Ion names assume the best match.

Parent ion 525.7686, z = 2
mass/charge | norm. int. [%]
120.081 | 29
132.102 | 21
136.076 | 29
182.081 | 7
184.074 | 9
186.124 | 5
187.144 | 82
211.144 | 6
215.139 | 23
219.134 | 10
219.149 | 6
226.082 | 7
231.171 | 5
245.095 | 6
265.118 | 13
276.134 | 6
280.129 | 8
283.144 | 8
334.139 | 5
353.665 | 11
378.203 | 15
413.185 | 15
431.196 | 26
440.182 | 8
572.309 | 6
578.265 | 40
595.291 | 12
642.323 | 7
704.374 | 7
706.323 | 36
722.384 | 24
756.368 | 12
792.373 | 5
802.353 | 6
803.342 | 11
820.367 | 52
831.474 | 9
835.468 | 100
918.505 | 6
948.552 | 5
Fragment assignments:
132.102 → y1 +L
231.171 → y2 +V
245.095 → b2 +M[+15.9949]P
431.196 → b4 +SV
578.265 → b5 +F
706.323 → b6 +Q
820.367 → b7 +N
413.185 → b4-18
642.323 → b6-64
756.368 → b7-64
802.353 → b7-18
803.342 → b7-17
792.373 → a7
120.081 → imm. F
First choice: M[+15.9949]PSVFQNVL
Reliability: 99%
Lower-ranked matches: -
Mods: oxidation on M1
Molecular formula: C47H75N11O14S
Theoretical neutral mass: 1049.5216 Da
Explained intensity: 39%
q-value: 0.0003
From protein: Zinc finger protein 217 (ZNF217, O75362)
Neutral mass: 1049.523 Da
Stretches of unproven order: M1-P2, S3-V4
Likely also present: TLLERAFSL [z=2] - b2 215.139, y2 219.134, y6 722.384, b7 831.474, y7 835.468, b8 918.505, y8 948.552

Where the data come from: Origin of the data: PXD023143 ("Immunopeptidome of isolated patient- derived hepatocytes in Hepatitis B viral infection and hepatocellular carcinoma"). Sample organism: Homo sapiens. Sample details: extract: HLA-I bound peptides (immunoprecipitation). The peptides went into the measurement without being digested by a protease. Instrument: Orbitrap Fusion Lumos, HCD.